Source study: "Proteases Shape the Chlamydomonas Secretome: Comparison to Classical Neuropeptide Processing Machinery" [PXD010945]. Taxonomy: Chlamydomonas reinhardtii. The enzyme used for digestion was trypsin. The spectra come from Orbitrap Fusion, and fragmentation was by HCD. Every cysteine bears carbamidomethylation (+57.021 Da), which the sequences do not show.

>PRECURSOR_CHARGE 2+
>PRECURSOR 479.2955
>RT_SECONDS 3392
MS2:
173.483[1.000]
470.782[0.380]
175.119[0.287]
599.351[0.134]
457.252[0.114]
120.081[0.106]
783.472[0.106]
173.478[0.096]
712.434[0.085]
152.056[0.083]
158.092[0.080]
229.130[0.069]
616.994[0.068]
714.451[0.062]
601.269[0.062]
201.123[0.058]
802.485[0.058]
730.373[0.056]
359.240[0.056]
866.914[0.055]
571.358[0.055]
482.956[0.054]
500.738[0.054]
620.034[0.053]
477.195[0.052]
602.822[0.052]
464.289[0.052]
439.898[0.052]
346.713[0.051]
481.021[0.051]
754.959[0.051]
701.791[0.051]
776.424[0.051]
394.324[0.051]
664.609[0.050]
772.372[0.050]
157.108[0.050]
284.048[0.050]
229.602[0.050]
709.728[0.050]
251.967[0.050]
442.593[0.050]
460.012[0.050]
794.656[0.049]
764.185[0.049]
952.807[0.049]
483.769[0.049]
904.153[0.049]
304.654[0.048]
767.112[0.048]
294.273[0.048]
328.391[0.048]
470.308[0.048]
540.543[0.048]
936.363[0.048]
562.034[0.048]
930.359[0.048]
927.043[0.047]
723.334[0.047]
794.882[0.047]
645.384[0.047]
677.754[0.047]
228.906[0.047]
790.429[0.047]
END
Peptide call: RSIIELAR [0.98]
Elemental formula: C41H76N14O12; Error: -0.3 ppm; Matched intensity: 27%; Bonds covered: 5 of 7; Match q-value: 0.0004; Protein match: Branched-chain-amino-acid aminotransferase (CHLRE_05g245900v5, A0A2K3DS60); Protein's organism: Chlamydomonas reinhardtii; Precursor neutral mass: 956.576 Da
Peak annotations: 157.108 y_1-H2O | 158.092 y_1-NH3 | 175.119 y_1 | 229.130 y_2-NH3 | 359.240 y_3 | 470.308 b_4 | 470.782 p-NH3 2+ | 571.358 a_5 | 599.351 b_5 | 712.434 b_6 | 714.451 y_6 | 783.472 b_7